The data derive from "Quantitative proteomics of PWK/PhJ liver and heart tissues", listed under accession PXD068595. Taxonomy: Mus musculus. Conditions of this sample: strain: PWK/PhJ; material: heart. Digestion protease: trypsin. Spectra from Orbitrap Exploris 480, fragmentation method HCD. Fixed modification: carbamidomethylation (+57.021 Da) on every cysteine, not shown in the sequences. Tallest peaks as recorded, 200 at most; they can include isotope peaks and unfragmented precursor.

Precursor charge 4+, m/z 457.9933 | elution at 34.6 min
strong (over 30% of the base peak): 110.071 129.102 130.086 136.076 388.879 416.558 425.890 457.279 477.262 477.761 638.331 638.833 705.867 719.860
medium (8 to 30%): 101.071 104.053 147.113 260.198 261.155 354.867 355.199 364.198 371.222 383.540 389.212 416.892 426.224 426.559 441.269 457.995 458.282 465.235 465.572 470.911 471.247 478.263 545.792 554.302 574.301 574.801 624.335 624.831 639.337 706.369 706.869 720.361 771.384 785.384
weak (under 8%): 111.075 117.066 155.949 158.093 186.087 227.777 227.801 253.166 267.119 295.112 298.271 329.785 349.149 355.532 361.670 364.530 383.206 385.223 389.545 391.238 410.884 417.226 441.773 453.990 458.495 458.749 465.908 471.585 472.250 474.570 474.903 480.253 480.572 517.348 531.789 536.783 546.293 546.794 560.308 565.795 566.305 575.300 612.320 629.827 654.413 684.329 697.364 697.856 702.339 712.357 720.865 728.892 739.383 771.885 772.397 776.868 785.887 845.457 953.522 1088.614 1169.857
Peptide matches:
* IRDSLRPDHGQYMIK (prob. 0.99)
Molecular formula: C79H129N25O23S
Explained intensity: 64%
Measured neutral mass: 1827.944 Da
Residues the ladder does not order: I1-D3, S4-R6, P7-D8
Fragment ions:
* 147.113 = y(1)
* 260.198 = y(2)
* 391.238 = y(3)
* 554.302 = y(4)
* 739.383 = y(6)
* 385.223 = b(3)
* 371.222 = b(6)^2
* 953.522 = b(8)
* 477.262 = b(8)^2
* 545.792 = b(9)^2
* 364.198 = b(9)^3
* 574.301 = b(10)^2
* 383.206 = b(10)^3
* 638.331 = b(11)^2
* 425.890 = b(11)^3
* 719.860 = b(12)^2
* 480.253 = b(12)^3
* 785.384 = b(13)^2
* 129.102 = y(1)-18
* 130.086 = y(1)-17
* 771.384 = y(13)-18^2
* 253.166 = b(2)-17
* 536.783 = b(9)-18^2
* 565.795 = b(10)-17^2
* 629.827 = b(11)-17^2
* 776.868 = b(13)-17^2
* 457.995 = parent^4
* 158.093 = internal GQ-28
* 186.087 = internal GQ
* 295.112 = internal YM
* 349.149 = internal GQY
* 472.250 = internal RDSL
* 101.071 = imm Q
* 104.053 = imm M
* 110.071 = imm H
* 136.076 = imm Y
* 111.075 = imm H iso1
* 364.530 = b(9)^3 iso1
* 426.224 = b(11)^3 iso1
* 426.559 = b(11)^3 iso2
* 477.761 = b(8)^2 iso1
* 478.263 = b(8)^2 iso2
* 546.293 = b(9)^2 iso1
* 546.794 = b(9)^2 iso2
* 574.801 = b(10)^2 iso1
* 575.300 = b(10)^2 iso2
* 638.833 = b(11)^2 iso1
* 639.337 = b(11)^2 iso2
* 720.361 = b(12)^2 iso1
* 720.865 = b(12)^2 iso2
* 771.885 = y(13)-18^2 iso1
* 785.887 = b(13)^2 iso1